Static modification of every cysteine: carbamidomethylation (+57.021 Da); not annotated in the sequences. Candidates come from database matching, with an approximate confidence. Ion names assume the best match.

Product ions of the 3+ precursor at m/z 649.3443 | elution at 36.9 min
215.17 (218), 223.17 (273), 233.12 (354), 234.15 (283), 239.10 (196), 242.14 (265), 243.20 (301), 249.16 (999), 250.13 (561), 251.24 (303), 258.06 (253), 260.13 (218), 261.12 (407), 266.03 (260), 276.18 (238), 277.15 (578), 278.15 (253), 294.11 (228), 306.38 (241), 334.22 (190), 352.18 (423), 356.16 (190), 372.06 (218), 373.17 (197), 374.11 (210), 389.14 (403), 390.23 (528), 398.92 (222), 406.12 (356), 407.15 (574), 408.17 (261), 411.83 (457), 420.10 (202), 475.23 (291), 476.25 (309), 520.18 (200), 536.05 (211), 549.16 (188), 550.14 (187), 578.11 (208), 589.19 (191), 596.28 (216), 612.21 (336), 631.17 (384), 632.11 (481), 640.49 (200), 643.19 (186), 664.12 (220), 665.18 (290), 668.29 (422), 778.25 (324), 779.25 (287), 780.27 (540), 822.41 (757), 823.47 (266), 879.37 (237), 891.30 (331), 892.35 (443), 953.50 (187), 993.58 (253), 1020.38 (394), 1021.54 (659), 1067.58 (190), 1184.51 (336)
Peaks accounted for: 475.23 -> y4; 612.21 -> y5 +H; 822.41 -> y7 +PL; 411.83 -> y7^2; 953.50 -> y8 +M; 1067.58 -> y9 +N; 578.11 -> y15^3; 215.17 -> b2 +IT; 352.18 -> b3 +H; 233.12 -> b4^2 +I; 780.27 -> b7 +EDA; 879.37 -> b8 +V; 993.58 -> b9 +N; 823.47 -> y7 13C
Ranked matches:
- ITHIEDAVNMPLHQISK, 99%
Backbone bonds with an ion: 9 of 16 | From protein: Uncharacterized HTH-type transcriptional regulator YdfL (ydfL, P96690) | Species: Bacillus subtilis | Precursor neutral mass: 1945.011 Da

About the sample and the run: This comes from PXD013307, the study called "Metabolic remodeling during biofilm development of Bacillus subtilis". Source organism: Bacillus subtilis subsp. subtilis NCIB 3610 = ATCC 6051 = DSM 10. Conditions of this sample: strain: NCIB 3610; material: pellicle biofilm cells; time: 28 h. Enzyme used for proteolysis: trypsin. Note that fragmentation was by HCD. Fragments were measured at unit resolution, so match them within 0.5 m/z.